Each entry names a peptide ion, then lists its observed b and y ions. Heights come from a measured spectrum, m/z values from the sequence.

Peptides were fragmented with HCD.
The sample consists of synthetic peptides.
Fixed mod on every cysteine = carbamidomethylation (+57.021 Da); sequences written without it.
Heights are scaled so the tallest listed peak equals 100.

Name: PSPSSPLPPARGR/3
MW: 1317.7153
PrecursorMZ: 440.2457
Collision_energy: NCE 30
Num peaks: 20
175.119 2 y(1)
185.092 22 b(2)
232.140 1 y(2)
278.669 1 y(5)++
327.196 20 y(6)++
369.177 1 b(4)
383.738 3 y(7)++
432.264 23 y(8)++
456.209 1 b(5)
475.780 27 y(9)++
519.296 43 y(10)++
556.331 3 y(5)
567.823 100 y(11)++
611.339 37 y(12)++
653.384 14 y(6)
666.346 1 b(7)
766.468 1 y(7)
863.521 4 y(8)
950.553 1 y(9)
1037.585 1 y(10)

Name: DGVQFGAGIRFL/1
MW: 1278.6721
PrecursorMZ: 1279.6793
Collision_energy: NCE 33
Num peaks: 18
272.124 5 b(3)
279.170 1 y(2)
400.183 5 b(4)
435.271 3 y(3)
547.251 4 b(5)
548.355 2 y(4)
604.273 4 b(6)
605.377 3 y(5)
675.310 5 b(7)
676.414 2 y(6)
732.331 7 b(8)
733.436 3 y(7)
845.415 3 b(9)
880.504 3 y(8)
1001.516 11 b(10)
1008.562 2 y(9)
1148.585 3 b(11)
1164.652 100 y(11)

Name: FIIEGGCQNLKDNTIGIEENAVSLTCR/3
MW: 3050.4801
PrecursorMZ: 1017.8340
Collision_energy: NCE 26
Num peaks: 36
175.119 10 y(1)
261.160 100 b(2)
335.150 11 y(2)
374.244 26 b(3)
436.197 35 y(3)
503.286 17 b(4)
549.281 18 y(4)
560.308 6 b(5)
636.313 87 y(5)
731.372 10 y(13)++
735.382 58 y(6)
745.359 6 b(13)++
777.360 3 b(7)
781.896 7 y(14)++
795.883 23 b(14)++
806.419 26 y(7)
880.935 13 b(16)++
896.431 4 y(16)++
905.419 5 b(8)
920.462 50 y(8)
937.477 4 b(17)++
960.478 12 y(17)++
1019.461 7 b(9)
1049.504 52 y(9)
1132.546 16 b(10)
1159.060 10 b(21)++
1178.547 72 y(10)
1218.086 10 y(21)++
1246.597 11 y(22)++
1275.108 41 y(23)++
1291.631 16 y(11)
1339.629 47 y(24)++
1348.653 87 y(12)
1396.171 23 y(25)++
1461.737 12 y(13)
1590.758 5 b(14)